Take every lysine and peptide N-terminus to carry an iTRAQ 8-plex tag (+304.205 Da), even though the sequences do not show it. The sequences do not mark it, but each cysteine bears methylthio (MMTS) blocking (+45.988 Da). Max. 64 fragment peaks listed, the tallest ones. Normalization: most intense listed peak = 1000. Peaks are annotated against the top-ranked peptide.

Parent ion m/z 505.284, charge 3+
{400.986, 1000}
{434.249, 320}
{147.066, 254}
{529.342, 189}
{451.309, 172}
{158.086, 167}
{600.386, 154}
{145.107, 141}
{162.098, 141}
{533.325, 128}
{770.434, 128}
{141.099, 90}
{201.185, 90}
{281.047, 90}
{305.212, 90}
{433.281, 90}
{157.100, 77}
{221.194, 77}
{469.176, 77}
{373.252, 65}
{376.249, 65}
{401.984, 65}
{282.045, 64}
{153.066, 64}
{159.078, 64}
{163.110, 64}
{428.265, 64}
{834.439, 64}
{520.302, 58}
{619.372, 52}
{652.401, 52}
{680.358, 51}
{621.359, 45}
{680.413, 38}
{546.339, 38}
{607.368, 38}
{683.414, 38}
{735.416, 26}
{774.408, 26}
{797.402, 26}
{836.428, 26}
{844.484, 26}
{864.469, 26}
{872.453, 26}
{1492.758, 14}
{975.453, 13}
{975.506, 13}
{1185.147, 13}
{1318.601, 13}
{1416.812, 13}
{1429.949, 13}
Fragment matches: 373.252 -> y3; 529.342 -> y5; 600.386 -> y6; 834.439 -> y8; 434.249 -> b1; 533.325 -> b2; 683.414 -> y7-64; 652.401 -> a3; 305.212 -> tag ion
Match: EVFSM[Oxidation]AGVVVR
P(correct): 99%
PTMs: oxidation on M5; Formula: C60[13C]7H112N17[15N]O19S; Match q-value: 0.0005; Protein's organism: Homo sapiens; Observed mass: 1512.830 Da; Order not shown by the fragments: S4-M5, G7-V8, V9-R11

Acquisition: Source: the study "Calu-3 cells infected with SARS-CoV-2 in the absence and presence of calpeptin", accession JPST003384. The origin of the sample is Homo sapiens. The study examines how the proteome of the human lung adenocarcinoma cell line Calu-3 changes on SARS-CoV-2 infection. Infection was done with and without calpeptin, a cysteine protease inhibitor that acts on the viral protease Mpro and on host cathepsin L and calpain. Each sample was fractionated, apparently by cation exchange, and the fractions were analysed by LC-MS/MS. Sample conditions: strain: Calu-3; material: cells. Enzymatic digestion was performed using trypsin. Data were collected on TripleTOF 5600.